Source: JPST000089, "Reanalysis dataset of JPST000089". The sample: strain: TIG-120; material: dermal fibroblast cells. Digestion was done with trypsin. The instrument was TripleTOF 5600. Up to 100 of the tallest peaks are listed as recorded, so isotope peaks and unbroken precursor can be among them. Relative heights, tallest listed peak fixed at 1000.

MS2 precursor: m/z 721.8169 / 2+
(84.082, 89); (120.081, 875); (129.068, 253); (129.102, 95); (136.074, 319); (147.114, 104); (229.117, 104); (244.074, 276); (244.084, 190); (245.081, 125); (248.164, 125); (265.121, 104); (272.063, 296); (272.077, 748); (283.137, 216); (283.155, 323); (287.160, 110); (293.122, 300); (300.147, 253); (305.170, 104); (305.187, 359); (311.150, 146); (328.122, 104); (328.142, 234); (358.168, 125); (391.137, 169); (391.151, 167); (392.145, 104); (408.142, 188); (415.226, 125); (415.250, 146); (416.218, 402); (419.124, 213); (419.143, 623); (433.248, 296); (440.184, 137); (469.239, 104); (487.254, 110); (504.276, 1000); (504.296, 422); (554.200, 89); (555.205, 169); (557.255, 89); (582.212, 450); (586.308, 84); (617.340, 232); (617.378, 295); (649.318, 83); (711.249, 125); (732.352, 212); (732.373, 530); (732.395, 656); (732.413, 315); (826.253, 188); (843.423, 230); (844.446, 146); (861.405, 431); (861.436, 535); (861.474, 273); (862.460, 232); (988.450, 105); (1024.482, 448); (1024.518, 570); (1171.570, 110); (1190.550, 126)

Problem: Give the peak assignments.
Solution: y(1)+ (147.114), y(2)+ (248.164), y(3)+ (305.187), y(4)+ (433.248), y(5)+ (504.276), y(6)+ (617.378), y(7)+ (732.395), y(8)+ (861.436), y(9)+ (1024.482), y(10)+ (1171.570), b(2)+ (272.077), b(3)+ (419.143), b(4)+ (582.212), b(5)+ (711.249), y(1)-H2O+ (129.102), y(4)-H2O+ (415.226), y(4)-NH3+ (416.218), y(5)-NH3+ (487.254), y(8)-H2O+ (843.423), a(2)+ (244.074), a(3)+ (391.137), int(ED) (245.081), int(YED) (408.142), int(FYE) (440.184), Imm-K-NH3 (84.082), Imm-F (120.081), Imm-Y (136.074)

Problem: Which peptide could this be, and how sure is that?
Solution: [Gln->pyro-Glu]-QC[Carbamidomethyl]FYEDIAQGTK
Estimated confidence: 0.99